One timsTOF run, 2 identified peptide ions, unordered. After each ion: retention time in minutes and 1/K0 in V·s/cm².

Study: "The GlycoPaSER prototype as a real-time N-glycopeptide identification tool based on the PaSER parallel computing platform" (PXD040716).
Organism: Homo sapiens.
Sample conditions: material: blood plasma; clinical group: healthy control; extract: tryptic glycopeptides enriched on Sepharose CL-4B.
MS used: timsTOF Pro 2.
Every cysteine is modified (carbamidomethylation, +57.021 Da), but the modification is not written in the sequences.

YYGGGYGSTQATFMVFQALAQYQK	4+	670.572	14.6	0.975
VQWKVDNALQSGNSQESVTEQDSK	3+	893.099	8.8	1.001